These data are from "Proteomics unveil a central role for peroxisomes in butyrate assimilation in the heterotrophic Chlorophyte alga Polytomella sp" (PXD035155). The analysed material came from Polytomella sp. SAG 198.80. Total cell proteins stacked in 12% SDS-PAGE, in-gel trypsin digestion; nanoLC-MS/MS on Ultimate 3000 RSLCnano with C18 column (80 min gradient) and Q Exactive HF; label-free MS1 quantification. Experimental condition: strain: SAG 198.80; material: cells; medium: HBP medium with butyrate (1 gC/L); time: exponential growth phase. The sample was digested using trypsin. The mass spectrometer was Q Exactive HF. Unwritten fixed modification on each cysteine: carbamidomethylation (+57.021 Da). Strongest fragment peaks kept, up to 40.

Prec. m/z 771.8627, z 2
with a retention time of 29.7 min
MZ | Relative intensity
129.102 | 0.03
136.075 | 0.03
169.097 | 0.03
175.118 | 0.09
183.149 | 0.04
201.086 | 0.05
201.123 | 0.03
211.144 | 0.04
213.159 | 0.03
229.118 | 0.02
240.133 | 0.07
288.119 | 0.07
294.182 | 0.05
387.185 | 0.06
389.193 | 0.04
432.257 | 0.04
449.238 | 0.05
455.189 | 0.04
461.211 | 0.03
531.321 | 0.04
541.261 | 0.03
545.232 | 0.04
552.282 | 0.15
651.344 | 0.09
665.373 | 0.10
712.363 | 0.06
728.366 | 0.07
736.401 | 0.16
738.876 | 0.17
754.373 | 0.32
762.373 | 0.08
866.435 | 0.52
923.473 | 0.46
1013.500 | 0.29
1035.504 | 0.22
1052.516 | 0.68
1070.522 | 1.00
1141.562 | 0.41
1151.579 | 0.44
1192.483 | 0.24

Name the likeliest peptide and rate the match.
EASNAGFSQSLFER
Conf.: almost certain, 99%

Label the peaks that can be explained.
175.118 y1, 201.086 b2, 201.123 internal-SL, 288.119 b3, 455.189 b5-H2O, 651.344 y5, 762.373 y6-NH3, 866.435 y7, 1013.500 y8, 1052.516 y9-H2O, 1070.522 y9, 1141.562 y10

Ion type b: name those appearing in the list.
b2 and b3.

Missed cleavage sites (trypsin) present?
No missed cleavages.